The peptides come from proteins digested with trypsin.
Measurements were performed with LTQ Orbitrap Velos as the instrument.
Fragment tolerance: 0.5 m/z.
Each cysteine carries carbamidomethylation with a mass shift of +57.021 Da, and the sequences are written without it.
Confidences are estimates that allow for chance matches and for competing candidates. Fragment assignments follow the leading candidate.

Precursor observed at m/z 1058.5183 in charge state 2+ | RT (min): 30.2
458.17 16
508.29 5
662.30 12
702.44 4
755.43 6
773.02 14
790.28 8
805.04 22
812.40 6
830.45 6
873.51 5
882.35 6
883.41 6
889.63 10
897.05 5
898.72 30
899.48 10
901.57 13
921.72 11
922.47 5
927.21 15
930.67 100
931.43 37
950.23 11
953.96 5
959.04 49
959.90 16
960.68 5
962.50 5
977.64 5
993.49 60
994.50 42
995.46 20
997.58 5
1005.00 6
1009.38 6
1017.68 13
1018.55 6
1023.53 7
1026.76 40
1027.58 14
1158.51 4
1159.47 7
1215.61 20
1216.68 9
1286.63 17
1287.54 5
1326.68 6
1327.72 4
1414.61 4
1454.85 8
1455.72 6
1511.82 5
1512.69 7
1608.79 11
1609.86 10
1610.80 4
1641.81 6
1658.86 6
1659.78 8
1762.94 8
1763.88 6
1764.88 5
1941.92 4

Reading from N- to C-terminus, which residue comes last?
Arginine [R].

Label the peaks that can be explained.
458.17: y4, 508.29: b7, 662.30: y6, 702.44: b9, 790.28: y7, 805.04: y17++, 812.40: b11-H2O, 830.45: b11, 901.57: b12, 921.72: y20-H2O++, 930.67: y20++, 950.23: y21-H2O++, 959.04: y21++, 1158.51: y11, 1215.61: y12, 1216.68: y12 isotope, 1286.63: y13, 1287.54: y13 isotope, 1326.68: b17, 1327.72: b17 isotope, 1414.61: y15, 1454.85: b18, 1455.72: b18 isotope, 1608.79: y17, 1609.86: y17 isotope, 1641.81: b20-NH3, 1658.86: b20, 1762.94: y19, 1763.88: y19 isotope, 1941.92: b23

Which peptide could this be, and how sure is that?
GAAGPPGPPGAAGTPGLQGM[Oxidation]PGER, secure

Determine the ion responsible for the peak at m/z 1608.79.
Peak m/z 1608.79 -> y17: the last 17 residues (PPGAAGTPGLQGMPGER), charge 1+.

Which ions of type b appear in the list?
b7, b9, b11, b12, b17, b18, b20 and b23.

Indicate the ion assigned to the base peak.
m/z 930.67 is identified as y20++, representing the last 20 residues (PPGPPGAAGTPGLQGMPGER), charge 2+.